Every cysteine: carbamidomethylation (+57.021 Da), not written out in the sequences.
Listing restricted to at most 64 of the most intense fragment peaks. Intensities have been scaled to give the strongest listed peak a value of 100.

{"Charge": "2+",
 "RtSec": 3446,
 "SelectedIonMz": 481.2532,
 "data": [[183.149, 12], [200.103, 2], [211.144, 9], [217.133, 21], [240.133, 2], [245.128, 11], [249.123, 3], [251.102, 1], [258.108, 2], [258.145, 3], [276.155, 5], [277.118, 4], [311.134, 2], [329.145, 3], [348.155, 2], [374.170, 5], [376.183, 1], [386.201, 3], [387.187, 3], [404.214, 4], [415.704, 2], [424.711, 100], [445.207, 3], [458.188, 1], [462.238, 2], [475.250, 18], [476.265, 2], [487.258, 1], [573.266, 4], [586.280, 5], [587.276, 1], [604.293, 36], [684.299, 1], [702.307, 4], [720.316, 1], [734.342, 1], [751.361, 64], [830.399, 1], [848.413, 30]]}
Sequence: LPFEAQEK [99%]
Modified residues: none
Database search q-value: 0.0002
Protein: ATP synthase gamma chain (atpG, O67829)
Protein positions: 192-199
Protein's organism: Aquifex aeolicus
Measured neutral mass: 960.492 Da
Matched peaks: 276.155 = y2; 404.214 = y3; 475.250 = y4; 604.293 = y5; 751.361 = y6; 376.183 = y6++; 848.413 = y7; 424.711 = y7++; 211.144 = b2; 487.258 = b4; 258.145 = y2-H2O; 386.201 = y3-H2O; 387.187 = y3-NH3; 586.280 = y5-H2O; 830.399 = y7-H2O; 415.704 = y7-H2O++; 183.149 = a2; 200.103 = AQ internal; 217.133 = PF-CO internal; 245.128 = PF internal; 249.123 = FE-CO internal; 258.108 = QE internal; 277.118 = FE internal; 311.134 = EAQ-H2O internal; 329.145 = EAQ internal; 348.155 = FEA internal; 374.170 = PFE internal; 445.207 = PFEA internal; 458.188 = EAQE internal; 573.266 = PFEAQ internal; 702.307 = PFEAQE internal

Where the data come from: Taxonomy: Aquifex aeolicus. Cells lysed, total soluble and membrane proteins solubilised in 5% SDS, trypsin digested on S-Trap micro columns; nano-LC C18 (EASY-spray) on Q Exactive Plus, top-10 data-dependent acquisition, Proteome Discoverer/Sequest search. Sample conditions: strain: VF5; material: cells; medium: SME mineral medium with thiosulfate under H2/CO2; time: late exponential phase; extract: total protein extract (5% SDS), S-Trap digestion. Digestion protease: trypsin. Peptides were fragmented with HCD.